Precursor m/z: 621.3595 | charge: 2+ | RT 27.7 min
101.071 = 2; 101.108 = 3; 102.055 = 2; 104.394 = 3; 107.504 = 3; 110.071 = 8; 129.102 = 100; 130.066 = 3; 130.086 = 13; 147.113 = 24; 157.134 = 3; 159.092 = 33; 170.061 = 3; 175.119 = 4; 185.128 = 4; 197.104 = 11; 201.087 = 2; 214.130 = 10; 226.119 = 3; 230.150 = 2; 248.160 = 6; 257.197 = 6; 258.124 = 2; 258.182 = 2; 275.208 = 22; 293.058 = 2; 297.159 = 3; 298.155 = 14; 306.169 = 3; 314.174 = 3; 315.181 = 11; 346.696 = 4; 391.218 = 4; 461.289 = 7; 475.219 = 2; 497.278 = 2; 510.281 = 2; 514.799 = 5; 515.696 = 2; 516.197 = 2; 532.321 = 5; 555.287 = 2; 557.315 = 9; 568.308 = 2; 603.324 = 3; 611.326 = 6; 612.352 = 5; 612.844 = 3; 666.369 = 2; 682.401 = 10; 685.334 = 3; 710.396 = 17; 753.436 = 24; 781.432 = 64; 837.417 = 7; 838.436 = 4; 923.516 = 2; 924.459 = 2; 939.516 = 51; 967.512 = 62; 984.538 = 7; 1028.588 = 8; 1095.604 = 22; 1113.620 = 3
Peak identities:
* 147.113 = y1
* 275.208 = y2
* 461.289 = y3
* 532.321 = y4
* 1028.588 = y9
* 514.799 = y9++
* 214.130 = b2
* 510.281 = b5
* 611.326 = b6
* 306.169 = b6++
* 710.396 = b7
* 781.432 = b8
* 391.218 = b8++
* 967.512 = b9
* 1095.604 = b10
* 129.102 = y1-H2O
* 130.086 = y1-NH3
* 257.197 = y2-H2O
* 258.182 = y2-NH3
* 197.104 = b2-NH3
* 297.159 = b6-H2O++
* 346.696 = b7-H2O++
* 682.401 = a7
* 753.436 = a8
* 939.516 = a9
* 612.352 = prec-H2O++
* 612.844 = prec-NH3++
* 226.119 = int(PQ)
* 258.124 = int(AW)
* 315.181 = int(WK)
* 568.308 = int(PQATVA)
* 101.071 = imm(Q)
* 101.108 = imm(K)
* 159.092 = imm(W)
Best hit: GRPQATVAWKK
P(correct): 0.99
Modified residues: none | Calculated monoisotopic mass: 1240.7040 Da | Share of listed intensity explained: 83% | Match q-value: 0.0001 | From protein: Titin (Ttn, A2ASS6)

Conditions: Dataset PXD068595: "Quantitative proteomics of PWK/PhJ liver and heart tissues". Sample species: Mus musculus. Recorded for this sample: strain: PWK/PhJ; material: heart. Enzyme: trypsin. Spectra from Orbitrap Exploris 480, fragmentation method HCD.